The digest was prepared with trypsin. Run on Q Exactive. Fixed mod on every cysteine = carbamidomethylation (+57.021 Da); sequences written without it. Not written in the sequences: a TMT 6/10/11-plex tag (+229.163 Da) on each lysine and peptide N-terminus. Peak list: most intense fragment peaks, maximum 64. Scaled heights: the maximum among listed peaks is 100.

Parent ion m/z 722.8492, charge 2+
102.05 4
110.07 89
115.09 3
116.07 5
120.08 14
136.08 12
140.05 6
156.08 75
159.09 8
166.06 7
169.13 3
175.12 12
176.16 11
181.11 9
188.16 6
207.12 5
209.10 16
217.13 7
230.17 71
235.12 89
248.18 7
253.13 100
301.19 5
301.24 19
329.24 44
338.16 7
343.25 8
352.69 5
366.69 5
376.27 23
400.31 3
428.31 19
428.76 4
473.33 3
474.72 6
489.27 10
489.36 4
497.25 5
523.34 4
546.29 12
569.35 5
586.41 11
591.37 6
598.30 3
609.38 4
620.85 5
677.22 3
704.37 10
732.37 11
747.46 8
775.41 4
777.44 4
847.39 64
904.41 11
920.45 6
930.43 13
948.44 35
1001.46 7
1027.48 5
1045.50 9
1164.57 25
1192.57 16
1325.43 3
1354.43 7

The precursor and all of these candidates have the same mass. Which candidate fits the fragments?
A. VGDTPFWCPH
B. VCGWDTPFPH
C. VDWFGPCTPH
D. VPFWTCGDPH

VCGWDTPFPH, labeled B. Ion types: b and y; matched: 4 for A, 12 for B, 4 for C and 4 for D.

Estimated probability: 99%
Ions assigned:
| m/z | ion |
|---|---|
| 156.08 | y1+ |
| 253.13 | y2+ |
| 497.25 | y4+ |
| 598.30 | y5+ |
| 329.24 | b1+ |
| 489.27 | b2+ |
| 546.29 | b3+ |
| 732.37 | b4+ |
| 847.39 | b5+ |
| 948.44 | b6+ |
| 1045.50 | b7+ |
| 1192.57 | b8+ |
| 235.12 | y2-H2O+ |
| 930.43 | b6-H2O+ |
| 1027.48 | b7-H2O+ |
| 301.24 | a1+ |
| 704.37 | a4+ |
| 920.45 | a6+ |
| 1164.57 | a8+ |
| 110.07 | imm. H |
| 120.08 | imm. F |
| 159.09 | imm. W |
| 230.17 | cleaved tag |